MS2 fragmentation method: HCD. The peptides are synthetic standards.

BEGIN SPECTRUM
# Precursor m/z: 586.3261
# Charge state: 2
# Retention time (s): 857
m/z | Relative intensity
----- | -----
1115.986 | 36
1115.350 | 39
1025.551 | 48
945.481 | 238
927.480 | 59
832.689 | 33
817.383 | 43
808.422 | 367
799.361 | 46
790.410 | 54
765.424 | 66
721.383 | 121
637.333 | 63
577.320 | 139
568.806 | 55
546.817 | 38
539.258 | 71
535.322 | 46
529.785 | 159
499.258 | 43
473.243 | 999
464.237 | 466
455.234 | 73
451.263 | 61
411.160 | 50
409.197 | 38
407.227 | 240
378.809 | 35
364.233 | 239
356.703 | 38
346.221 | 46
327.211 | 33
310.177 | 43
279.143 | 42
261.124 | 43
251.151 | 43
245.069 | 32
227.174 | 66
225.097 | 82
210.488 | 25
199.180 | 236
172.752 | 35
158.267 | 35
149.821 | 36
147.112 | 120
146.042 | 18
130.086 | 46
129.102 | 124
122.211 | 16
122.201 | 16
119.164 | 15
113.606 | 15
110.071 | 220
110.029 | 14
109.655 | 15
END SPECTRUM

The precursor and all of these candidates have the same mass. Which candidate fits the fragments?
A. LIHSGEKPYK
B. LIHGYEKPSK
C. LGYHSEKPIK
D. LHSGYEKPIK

The answer is LIHSGEKPYK, option A. Number of matched b and y ions: 15 for A, 8 for B, 3 for C and 4 for D.

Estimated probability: 99%
Explained peaks: 147.112 -> y1, 310.177 -> y2, 407.227 -> y3, 535.322 -> y4, 721.383 -> y6, 808.422 -> y7, 945.481 -> y8, 473.243 -> y8^2+, 529.785 -> y9^2+, 227.174 -> b2, 364.233 -> b3, 451.263 -> b4, 637.333 -> b6, 765.424 -> b7, 1025.551 -> b9, 129.102 -> y1-H2O, 130.086 -> y1-NH3, 790.410 -> y7-H2O, 927.480 -> y8-H2O, 464.237 -> y8-H2O^2+, 346.221 -> b3-H2O, 199.180 -> a2, 577.320 -> precursor-H2O^2+, 225.097 -> int(HS), 251.151 -> int(IH), 261.124 -> int(PY), 411.160 -> int(HSGE), 110.071 -> imm. H